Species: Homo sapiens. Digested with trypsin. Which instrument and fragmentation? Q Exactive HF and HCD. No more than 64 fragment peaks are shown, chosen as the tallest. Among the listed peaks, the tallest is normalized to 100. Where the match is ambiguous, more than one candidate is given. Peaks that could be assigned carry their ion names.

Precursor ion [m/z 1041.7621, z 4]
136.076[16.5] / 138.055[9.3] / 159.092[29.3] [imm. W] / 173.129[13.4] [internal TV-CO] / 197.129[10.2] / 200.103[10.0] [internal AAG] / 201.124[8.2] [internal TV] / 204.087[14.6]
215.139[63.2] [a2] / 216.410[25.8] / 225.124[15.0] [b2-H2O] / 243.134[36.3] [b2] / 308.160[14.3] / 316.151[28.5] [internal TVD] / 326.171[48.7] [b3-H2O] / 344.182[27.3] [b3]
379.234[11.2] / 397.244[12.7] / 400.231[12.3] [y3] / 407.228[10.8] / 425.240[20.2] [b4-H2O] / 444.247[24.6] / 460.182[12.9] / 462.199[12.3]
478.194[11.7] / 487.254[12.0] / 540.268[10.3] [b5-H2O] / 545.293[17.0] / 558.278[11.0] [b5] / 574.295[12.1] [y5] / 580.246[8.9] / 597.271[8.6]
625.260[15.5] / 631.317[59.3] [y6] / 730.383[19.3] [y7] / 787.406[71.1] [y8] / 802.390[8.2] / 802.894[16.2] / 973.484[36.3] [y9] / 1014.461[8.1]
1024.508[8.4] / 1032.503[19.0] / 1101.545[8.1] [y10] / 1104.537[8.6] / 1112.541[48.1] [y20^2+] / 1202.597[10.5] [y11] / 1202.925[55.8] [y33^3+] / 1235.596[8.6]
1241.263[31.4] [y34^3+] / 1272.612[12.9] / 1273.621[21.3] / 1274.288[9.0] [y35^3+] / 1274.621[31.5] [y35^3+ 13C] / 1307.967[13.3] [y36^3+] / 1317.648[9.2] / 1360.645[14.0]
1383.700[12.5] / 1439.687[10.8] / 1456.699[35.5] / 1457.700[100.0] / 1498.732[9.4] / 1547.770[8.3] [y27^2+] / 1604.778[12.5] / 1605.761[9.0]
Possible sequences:
#1 ELTVDPTAAGDVRPIMHHPPNQIDDLETQWGVGSSPQR (0.90)
Modifications: none; Mass error: +1.5 ppm; Matched intensity: 57%; Backbone bonds with an ion: 14 of 37; Source protein: Kinesin-like protein KIF2A (KIF2A, O00139); Precursor neutral mass: 4163.019 Da